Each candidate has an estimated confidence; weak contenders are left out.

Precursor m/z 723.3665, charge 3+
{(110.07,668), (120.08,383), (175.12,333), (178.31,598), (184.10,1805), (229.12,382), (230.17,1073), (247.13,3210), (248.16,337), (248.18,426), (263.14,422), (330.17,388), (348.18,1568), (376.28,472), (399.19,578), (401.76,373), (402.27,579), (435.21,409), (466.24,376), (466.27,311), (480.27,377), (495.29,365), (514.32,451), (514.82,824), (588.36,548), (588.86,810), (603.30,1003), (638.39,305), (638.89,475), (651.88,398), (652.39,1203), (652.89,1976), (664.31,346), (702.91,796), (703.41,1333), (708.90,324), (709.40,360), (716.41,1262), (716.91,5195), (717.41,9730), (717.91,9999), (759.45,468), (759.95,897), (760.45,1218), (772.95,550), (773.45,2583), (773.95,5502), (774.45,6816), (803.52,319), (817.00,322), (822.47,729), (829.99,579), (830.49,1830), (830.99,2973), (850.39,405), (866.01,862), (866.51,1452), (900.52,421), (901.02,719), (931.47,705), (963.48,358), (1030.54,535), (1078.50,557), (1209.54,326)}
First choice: [+229.1629]-QHIVDHMDLWLSEC[+57.0215]R
Reliability: likely
Other candidates: -
Precursor neutral mass: 2167.078 Da
Marked peaks:
Imm-H 110.07
y1 175.12
whole tag 230.17
b6++ 480.27
b2 495.29
b8++ 603.30
y5 664.31
b5 822.47
y6 850.39
y7 963.48
y8 1078.50
y9 1209.54

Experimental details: This one is from Arabidopsis thaliana. Sample conditions: strain: Col-4; material: seedlings; genotype: wild type; medium: half-strength Murashige and Skoog, 1% sucrose, agar; fraction: 5. Proteins were proteolysed with trypsin. The peptide ions were fragmented by HCD; the mass spectrometer was Orbitrap Fusion Lumos.